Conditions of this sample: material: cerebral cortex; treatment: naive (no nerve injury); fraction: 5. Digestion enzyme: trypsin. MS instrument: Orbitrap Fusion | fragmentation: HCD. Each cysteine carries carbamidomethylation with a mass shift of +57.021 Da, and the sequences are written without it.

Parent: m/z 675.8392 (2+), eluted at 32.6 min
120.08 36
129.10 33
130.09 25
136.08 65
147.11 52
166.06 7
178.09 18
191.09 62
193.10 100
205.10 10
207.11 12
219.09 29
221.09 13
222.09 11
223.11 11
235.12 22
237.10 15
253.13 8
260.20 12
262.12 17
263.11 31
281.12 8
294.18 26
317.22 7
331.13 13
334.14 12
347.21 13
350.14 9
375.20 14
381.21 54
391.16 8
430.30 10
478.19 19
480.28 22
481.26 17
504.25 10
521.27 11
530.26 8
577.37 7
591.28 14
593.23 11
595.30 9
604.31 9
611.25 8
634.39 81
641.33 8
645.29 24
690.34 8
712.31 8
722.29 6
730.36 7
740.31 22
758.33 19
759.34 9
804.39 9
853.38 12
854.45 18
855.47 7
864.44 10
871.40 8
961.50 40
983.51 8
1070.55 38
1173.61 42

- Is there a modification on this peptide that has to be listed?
  Yes. Reportable: acetylation on the N-terminus.

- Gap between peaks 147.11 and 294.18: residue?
  A gap of 147.07 fits phenylalanine (F), residue mass 147.07.

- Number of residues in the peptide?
  11 amino acid residues.

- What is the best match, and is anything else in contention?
  (+42.01)-THSDQFLVSFK
Confidence: 90%

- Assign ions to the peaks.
  120.08 is F immonium, 129.10 is y1-H2O, 130.09 is y1-NH3, 147.11 is y1, 253.13 is a2, 263.11 is b2-H2O, 281.12 is b2, 294.18 is y2, 331.13 is int SDQ, 350.14 is b3-H2O, 381.21 is y3, 391.16 is int DQF, 478.19 is int SDQF, 480.28 is y4, 593.23 is b5-H2O, 595.30 is y10-H2O++, 604.31 is y10++, 611.25 is b5, 740.31 is b6-H2O, 853.38 is b7-H2O, 871.40 is b7, 983.51 is y8, 1070.55 is y9

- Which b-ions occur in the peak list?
  b2, b5 and b7.

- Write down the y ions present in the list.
  y1, y2, y3, y4, y8, y9 and y10.

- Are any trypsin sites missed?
  No missed cleavages.